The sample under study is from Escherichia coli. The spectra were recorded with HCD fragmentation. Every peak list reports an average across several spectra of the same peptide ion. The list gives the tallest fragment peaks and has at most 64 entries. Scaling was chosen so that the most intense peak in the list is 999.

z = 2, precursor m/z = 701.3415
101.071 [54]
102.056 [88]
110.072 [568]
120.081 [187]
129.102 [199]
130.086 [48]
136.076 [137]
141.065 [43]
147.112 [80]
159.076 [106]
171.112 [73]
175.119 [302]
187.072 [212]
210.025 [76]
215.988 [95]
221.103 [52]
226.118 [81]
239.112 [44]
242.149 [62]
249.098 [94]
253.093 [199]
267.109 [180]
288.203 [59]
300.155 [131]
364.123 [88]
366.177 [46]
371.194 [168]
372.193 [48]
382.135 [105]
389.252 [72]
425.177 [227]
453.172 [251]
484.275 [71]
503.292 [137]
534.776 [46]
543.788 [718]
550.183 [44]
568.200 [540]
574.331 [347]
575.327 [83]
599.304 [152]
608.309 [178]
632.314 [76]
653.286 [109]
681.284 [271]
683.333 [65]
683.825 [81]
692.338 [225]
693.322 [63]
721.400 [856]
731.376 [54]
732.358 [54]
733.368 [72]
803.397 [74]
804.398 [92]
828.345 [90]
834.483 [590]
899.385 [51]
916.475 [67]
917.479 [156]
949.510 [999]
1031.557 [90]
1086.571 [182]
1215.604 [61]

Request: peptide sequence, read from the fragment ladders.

Precursor at m/z 701.3415 and 2+, hence neutral mass 1400.668 Da.

Reading from the C-terminal end, the y series starts at water plus a proton (19.018):
y1 175.119: +156.101 = R
y2 288.203: +113.084 = L/I
y3 389.252: +101.049 = T
y4 503.292: +114.040 = N
y5 574.331: +71.039 = A
y6 721.400: +147.069 = F
y7 834.483: +113.083 = L/I
y8 949.510: +115.027 = D
y9 1086.571: +137.061 = H
y10 1215.604: +129.033 = E
Subtracting the last y ion from MH+: 186.07 = possibly W, or A + D, or E + G

Here is the b series, read from the N-terminus and starting from a proton (1.007):
b? 187.072: +186.065 = possibly W, or A + D, or E + G
b? 453.172: +266.100 = possibly E + H
b? 568.200: +115.028 = D
b? 681.284: +113.084 = L/I
b? 828.345: +147.061 = F
b? 899.385: +71.040 = A

That gives <186.065>EHDLFANTLR; these steps do not settle the rest. Read L as L or I.

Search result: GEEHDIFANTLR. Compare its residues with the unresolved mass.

GE accounts for the 186.065 gap (calc. 186.064).
Calculated mass 1400.668 Da; observed 1400.668 Da.

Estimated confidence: almost certain
Fragment assignments: 175.119 (y(1)), 288.203 (y(2)), 389.252 (y(3)), 503.292 (y(4)), 574.331 (y(5)), 721.400 (y(6)), 834.483 (y(7)), 949.510 (y(8)), 1086.571 (y(9)), 543.788 (y(9)++), 1215.604 (y(10)), 608.309 (y(10)++), 187.072 (b(2)), 453.172 (b(4)), 568.200 (b(5)), 681.284 (b(6)), 828.345 (b(7)), 899.385 (b(8)), 599.304 (y(10)-H2O++), 159.076 (a(2)), 425.177 (a(4)), 653.286 (a(6)), 692.338 (prec-H2O++), 239.112 (internal-EH-CO), 249.098 (internal-EH-H2O), 253.093 (internal-HD), 267.109 (internal-EH), 364.123 (internal-EHD-H2O), 366.177 (internal-HDI), 382.135 (internal-EHD), 102.056 (imm. E), 110.072 (imm. H), 120.081 (imm. F), 575.327 (y(5) isotope)